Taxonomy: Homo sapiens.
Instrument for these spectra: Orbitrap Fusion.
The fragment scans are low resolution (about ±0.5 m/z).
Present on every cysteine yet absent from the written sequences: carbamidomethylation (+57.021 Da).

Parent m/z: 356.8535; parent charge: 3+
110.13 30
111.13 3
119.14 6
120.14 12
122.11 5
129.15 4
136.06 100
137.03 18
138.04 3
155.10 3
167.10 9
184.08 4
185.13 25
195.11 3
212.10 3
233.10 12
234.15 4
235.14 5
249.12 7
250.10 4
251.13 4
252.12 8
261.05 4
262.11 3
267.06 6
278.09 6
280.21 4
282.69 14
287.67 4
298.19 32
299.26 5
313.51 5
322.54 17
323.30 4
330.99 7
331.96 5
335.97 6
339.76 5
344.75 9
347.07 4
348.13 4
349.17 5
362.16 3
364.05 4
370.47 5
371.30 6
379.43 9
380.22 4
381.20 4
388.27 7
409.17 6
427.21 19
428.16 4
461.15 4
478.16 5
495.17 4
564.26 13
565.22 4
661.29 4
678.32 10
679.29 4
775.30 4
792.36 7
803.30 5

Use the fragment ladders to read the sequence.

The neutral mass of the precursor (m/z 356.8535, 3+) is 1067.539 Da.

y ions in order from the C-terminus, measured from water plus a proton (19.018):
y? 185.13: +166.11 = a gap, not read here
y? 298.19: +113.06 = L/I
y? 427.21: +129.02 = E
y? 564.26: +137.05 = H
y? 678.32: +114.06 = N
y? 792.36: +114.04 = N
Whole peptide (MH+) minus the last y ion: 276.19 = possibly E + F, or E + M(+15.99), or L/I + Y

Partial sequence: <276.19>NNHEL<166.11>. Any L could be I.

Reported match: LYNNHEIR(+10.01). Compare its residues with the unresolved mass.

276.19: LY, 276.147 by calculation
166.11: R(+10.01), 166.109 by calculation
The whole peptide comes to 1067.539 Da, against 1067.539 measured.

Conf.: almost certain, 99%
Fragment matches: 110.13 [immonium H], 136.06 [immonium Y], 167.10 [y1-H2O], 185.13 [y1], 249.12 [a2], 280.21 [y2-H2O], 282.69 [y4++], 298.19 [y2], 339.76 [y5++], 409.17 [y3-H2O], 427.21 [y3], 428.16 [y3 isotope], 478.16 [y7++], 564.26 [y4], 565.22 [y4 isotope], 678.32 [y5], 679.29 [y5 isotope], 792.36 [y6]